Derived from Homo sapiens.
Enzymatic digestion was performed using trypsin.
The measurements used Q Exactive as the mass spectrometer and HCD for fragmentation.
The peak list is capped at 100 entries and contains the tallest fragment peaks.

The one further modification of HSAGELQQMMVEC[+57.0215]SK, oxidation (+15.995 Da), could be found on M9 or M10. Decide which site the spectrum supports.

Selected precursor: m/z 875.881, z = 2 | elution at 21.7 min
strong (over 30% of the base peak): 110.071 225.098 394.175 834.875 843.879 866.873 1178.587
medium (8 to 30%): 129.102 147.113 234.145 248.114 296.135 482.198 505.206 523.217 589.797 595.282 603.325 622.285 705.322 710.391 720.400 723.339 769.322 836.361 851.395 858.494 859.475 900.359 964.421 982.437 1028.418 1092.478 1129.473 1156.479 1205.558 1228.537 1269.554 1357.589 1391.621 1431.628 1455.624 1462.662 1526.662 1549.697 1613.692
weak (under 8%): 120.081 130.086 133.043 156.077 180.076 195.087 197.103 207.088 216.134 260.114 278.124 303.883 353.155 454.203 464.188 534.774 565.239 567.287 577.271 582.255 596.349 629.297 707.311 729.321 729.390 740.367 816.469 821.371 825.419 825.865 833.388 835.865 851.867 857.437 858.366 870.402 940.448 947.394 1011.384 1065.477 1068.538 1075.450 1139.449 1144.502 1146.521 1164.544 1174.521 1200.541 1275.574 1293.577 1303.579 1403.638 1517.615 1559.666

A fit to y6 at 769.322 and b9 at 982.437 is obtained with M10 and not with M9. Site: M10. Peptide: HSAGELQQMM[+15.9949]VEC[+57.0215]SK.

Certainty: 99%
Matched peaks:
y1 +K 147.113
y2 +S 234.145
y3 +C[+57.0215] 394.175
y4 +E 523.217
y5 +V 622.285
y6 +M[+15.9949] 769.322
y7 +M 900.359
y8 +Q 1028.418
y9 +Q 1156.479
y10 +L 1269.554
y12 +GE 1455.624
y13 +A 1526.662
y14 +S 1613.692
b2 +HS 225.098
b3 +A 296.135
b4 +G 353.155
b5 +E 482.198
b6 +L 595.282
b7 +Q 723.339
b8 +Q 851.395
b9 +M 982.437
b10 +M[+15.9949] 1129.473
b10++ 565.239
b11 +V 1228.537
b12 +E 1357.589
b13 +C[+57.0215] 1517.615
y1-H2O 129.102
y1-NH3 130.086
y2-H2O 216.134
y4-H2O 505.206
y6-CH4SO 705.322
y7-CH4SO 836.361
y8-NH3 1011.384
y9-CH4SO 1092.478
y9-NH3 1139.449
y10-CH4SO 1205.558
y12-CH4SO 1391.621
y13-CH4SO 1462.662
y14-CH4SO 1549.697
b2-H2O 207.088
b3-H2O 278.124
b5-H2O 464.188
b6-H2O 577.271
b8-H2O 833.388
b9-H2O 964.421
b10-CH4SO 1065.477
b11-CH4SO 1164.544
b12-CH4SO 1293.577
a2 197.103
a5 454.203
a6 567.287
a11 1200.541
precursor-CH4SO++ 843.879
precursor-H2O++ 866.873
imm. H 110.071
imm. C(cam) 133.043